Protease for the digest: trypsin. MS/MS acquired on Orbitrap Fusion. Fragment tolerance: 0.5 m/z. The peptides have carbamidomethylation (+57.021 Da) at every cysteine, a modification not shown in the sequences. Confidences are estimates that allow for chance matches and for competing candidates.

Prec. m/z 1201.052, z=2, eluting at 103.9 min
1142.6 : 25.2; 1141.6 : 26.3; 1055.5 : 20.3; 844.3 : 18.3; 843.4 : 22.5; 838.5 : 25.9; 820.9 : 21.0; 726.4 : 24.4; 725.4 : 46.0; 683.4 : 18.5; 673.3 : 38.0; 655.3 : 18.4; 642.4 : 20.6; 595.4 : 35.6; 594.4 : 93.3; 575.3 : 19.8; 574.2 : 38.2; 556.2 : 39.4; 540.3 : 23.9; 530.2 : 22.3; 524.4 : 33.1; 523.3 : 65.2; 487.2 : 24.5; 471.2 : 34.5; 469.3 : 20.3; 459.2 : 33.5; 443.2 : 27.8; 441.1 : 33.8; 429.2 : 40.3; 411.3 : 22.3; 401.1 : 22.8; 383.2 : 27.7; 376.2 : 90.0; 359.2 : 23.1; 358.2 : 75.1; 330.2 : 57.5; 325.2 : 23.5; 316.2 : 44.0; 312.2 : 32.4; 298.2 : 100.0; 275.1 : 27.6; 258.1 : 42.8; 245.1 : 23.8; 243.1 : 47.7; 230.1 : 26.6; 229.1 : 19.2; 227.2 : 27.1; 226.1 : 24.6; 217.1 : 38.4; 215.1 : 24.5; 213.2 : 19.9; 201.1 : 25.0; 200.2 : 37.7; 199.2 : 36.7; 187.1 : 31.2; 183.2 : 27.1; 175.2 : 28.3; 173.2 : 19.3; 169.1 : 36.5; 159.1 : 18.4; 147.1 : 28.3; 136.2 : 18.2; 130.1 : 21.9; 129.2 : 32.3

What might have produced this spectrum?
VSELEDLTEDESSELMAFTQK (99%)

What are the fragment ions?
147.1 y1 | 275.1 y2 | 376.2 y3 | 523.3 y4 | 594.4 y5 | 725.4 y6 | 838.5 y7 | 1141.6 y10 | 187.1 b2 | 316.2 b3 | 429.2 b4 | 673.3 b6 | 129.2 y1-18 | 169.1 b2-18 | 298.2 b3-18 | 411.3 b4-18 | 540.3 b5-18 | 655.3 b6-18 | 159.1 a2 | 401.1 a4 | 530.2 a5 | 595.4 y5 13C | 726.4 y6 13C

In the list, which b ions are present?
b2, b3, b4 and b6.

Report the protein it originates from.
Histidine triad (HIT) protein (MSMEI_2858, I7G0X1), residues 94 to 114.

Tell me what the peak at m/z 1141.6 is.
The peak at m/z 1141.6 is the ion y10, which here means the last 10 residues (SSELMAFTQK), charge 1+.

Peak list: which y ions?
y1, y2, y3, y4, y5, y6, y7 and y10.